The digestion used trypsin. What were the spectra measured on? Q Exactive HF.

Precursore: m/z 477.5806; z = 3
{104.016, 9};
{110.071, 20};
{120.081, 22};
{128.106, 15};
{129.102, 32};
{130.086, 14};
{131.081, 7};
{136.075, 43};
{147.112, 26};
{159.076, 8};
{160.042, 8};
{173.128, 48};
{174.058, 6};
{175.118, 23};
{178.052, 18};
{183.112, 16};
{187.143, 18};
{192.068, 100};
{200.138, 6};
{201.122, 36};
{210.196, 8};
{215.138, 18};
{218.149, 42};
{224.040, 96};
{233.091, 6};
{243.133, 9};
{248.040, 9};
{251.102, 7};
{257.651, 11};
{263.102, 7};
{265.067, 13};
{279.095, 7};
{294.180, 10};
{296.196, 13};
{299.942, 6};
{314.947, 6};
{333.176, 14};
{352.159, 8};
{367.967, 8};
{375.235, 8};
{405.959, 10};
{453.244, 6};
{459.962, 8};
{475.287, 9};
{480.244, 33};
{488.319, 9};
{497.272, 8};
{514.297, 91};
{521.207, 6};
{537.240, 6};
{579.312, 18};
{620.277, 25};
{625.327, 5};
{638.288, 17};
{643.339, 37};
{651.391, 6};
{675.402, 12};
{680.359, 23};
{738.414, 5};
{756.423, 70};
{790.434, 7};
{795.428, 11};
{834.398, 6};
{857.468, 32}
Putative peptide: VDHGAGTLTVFDAK
Reliability: firm
PTMs: none
Chemical formula: C63H99N17O21
Error: -0.1 ppm
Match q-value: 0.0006
Fragment matches:
- 110.07: H immonium
- 120.08: F immonium
- 129.10: y1-H2O
- 130.09: y1-NH3
- 147.11: y1
- 200.14: y2-H2O
- 201.12: y2-NH3
- 218.15: y2
- 333.18: y3
- 352.16: b3
- 480.24: y4
- 537.24: b6
- 579.31: y5
- 620.28: b7-H2O
- 638.29: b7
- 680.36: y6